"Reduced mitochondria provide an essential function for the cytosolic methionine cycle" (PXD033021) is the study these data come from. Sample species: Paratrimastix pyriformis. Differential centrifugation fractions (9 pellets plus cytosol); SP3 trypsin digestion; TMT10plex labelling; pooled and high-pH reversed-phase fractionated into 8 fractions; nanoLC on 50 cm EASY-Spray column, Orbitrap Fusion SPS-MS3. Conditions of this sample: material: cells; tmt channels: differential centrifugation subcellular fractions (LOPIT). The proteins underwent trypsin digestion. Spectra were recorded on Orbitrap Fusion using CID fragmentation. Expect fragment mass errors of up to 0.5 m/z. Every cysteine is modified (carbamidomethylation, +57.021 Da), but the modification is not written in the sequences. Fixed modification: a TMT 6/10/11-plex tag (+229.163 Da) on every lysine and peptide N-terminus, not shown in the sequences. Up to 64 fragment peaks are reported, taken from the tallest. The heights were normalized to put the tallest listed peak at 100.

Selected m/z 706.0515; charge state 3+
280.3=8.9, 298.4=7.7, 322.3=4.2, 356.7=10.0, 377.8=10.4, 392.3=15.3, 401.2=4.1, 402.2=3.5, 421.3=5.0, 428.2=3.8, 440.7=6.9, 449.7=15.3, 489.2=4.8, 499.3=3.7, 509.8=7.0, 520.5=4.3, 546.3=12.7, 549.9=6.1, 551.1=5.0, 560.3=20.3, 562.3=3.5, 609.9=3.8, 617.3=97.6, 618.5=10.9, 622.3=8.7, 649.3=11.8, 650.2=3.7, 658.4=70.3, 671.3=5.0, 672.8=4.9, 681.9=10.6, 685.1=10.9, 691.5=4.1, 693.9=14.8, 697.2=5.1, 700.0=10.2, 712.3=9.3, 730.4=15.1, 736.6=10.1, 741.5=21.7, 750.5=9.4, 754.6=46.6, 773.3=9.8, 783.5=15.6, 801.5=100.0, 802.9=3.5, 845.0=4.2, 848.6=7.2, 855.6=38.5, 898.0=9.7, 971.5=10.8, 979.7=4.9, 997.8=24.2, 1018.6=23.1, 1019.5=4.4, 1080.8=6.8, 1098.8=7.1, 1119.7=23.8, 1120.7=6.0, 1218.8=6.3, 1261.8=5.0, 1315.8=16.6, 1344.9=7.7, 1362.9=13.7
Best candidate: ATSGPSAPVTYTHPVVFR
Match confidence: 99%
Mods: only the fixed ones
Formula: C94[13C]4H151N24[15N]O27
Calculated monoisotopic mass: 2115.1316 Da
Matched intensity: 80%
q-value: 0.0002
Residues the ladder does not order: A1-S3, P5-S6
Ion assignments: {"801.5": "b7", "617.3": "y5", "658.4": "y11^2+", "754.6": "y6", "855.6": "y7", "997.8": "b9", "1119.7": "y9", "1018.6": "y8", "741.5": "b13-H2O^2+", "560.3": "y9^2+", "1315.8": "y11", "783.5": "b7-H2O", "730.4": "b6", "693.9": "y12^2+", "1362.9": "b12", "546.3": "b4", "618.5": "y5 M+1", "685.1": "y12-H2O^2+", "971.5": "b17^2+", "681.9": "b12^2+", "377.8": "y6^2+", "736.6": "y6-H2O", "898.0": "b16^2+", "750.5": "b13^2+", "848.6": "b15^2+", "1098.8": "b10", "509.8": "y8^2+", "1218.8": "y10", "549.9": "b10^2+", "1120.7": "y9 M+1", "421.3": "y3", "1261.8": "b11", "489.2": "b3", "1019.5": "y8 M+1", "520.5": "y4", "322.3": "y2", "609.9": "y10^2+", "428.2": "y7^2+", "499.3": "b9^2+"}